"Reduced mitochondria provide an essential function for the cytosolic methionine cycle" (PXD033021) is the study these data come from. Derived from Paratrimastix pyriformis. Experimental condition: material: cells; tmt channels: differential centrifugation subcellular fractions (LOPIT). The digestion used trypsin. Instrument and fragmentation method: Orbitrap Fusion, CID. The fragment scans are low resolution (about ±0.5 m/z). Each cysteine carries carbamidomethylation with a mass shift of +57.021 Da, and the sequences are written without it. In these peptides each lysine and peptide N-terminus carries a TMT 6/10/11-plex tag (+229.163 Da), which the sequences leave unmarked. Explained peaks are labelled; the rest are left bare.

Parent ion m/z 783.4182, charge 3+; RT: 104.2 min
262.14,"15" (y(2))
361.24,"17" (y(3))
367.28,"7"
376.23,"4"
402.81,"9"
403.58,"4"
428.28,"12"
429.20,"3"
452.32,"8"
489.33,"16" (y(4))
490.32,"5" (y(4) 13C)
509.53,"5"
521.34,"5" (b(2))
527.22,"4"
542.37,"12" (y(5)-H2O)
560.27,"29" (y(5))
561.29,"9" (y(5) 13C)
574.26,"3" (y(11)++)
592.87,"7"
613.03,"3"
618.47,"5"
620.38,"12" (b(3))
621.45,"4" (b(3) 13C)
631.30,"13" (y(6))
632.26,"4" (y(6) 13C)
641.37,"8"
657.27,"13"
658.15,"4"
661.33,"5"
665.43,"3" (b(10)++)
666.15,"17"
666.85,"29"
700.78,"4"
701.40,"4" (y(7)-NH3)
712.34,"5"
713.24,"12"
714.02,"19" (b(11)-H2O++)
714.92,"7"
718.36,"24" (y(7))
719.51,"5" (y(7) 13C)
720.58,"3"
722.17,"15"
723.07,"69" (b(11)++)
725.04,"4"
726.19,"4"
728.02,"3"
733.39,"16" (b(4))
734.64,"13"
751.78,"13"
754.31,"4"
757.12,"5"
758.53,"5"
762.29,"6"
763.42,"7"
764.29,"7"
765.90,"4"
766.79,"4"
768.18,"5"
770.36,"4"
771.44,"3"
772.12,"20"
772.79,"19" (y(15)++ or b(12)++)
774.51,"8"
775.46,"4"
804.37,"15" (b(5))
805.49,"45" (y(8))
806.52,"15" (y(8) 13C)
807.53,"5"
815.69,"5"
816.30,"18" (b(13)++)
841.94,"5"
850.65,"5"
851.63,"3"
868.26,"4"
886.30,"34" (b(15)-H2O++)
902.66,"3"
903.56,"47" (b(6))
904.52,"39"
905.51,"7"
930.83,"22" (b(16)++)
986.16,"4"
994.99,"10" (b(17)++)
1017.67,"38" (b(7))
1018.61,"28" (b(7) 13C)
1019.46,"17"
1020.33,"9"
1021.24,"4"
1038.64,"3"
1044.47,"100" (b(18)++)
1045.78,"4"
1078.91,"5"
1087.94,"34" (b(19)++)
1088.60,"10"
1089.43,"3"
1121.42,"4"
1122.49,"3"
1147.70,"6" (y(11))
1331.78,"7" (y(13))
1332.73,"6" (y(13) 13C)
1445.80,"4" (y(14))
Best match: YQVIAVNPSQDVSSAAQVSR
Certainty: near certain
Molecular formula: C98[13C]4H167N28[15N]O34 | Matched intensity: 62% | Protein: Uncharacterized protein (PAPYR_5337, A0ABQ8UHU9) | Species: Paratrimastix pyriformis | Measured neutral mass: 2347.233 Da | Residues the ladder does not order: Y1-Q2, P8-S9